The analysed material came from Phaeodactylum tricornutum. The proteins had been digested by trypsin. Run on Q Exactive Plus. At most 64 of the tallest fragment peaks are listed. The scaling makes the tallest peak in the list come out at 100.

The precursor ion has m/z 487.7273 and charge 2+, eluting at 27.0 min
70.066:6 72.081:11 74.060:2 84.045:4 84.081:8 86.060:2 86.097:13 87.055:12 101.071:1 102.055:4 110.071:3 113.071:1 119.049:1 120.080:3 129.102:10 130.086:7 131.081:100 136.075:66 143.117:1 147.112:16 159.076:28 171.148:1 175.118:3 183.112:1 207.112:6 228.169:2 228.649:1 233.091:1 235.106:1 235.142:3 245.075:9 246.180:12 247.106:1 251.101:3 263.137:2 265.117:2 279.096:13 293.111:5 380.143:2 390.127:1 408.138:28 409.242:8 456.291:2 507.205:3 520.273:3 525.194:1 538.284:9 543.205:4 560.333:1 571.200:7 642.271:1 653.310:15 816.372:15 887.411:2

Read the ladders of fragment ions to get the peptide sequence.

For the precursor at m/z 487.7273 in charge state 2+, the neutral mass is 973.440 Da.

With water plus a proton (19.018) as the starting point, the y ladder from the C-terminus reads:
y1 147.112: +128.094 = K
y2 246.180: +99.068 = V
y3 409.242: +163.062 = Y
y4 538.284: +129.042 = E
y5 653.310: +115.026 = D
y6 816.372: +163.062 = Y
y7 887.411: +71.039 = A
Remainder from the last y ion to MH+: 87.04 = S

matched_peptide = SAYDEYVK; calculated_mass = 973.439 Da.

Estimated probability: 0.99
Assignments: 147.112 y1, 246.180 y2, 409.242 y3, 538.284 y4, 653.310 y5, 816.372 y6, 887.411 y7, 159.076 b2, 129.102 y1-H2O, 130.086 y1-NH3, 228.169 y2-H2O, 520.273 y4-H2O, 131.081 a2, 207.112 AY-CO internal, 235.106 AY internal, 235.142 YV-CO internal, 245.075 DE internal, 251.101 YD-CO internal, 263.137 YV internal, 265.117 EY-CO internal, 279.096 YD internal, 293.111 EY internal, 390.127 YDE-H2O internal, 408.138 YDE internal, 507.205 DEYV internal, 571.200 YDEY internal, 72.081 immonium V, 84.045 immonium E-H2O, 84.081 immonium K-NH3, 102.055 immonium E, 136.075 immonium Y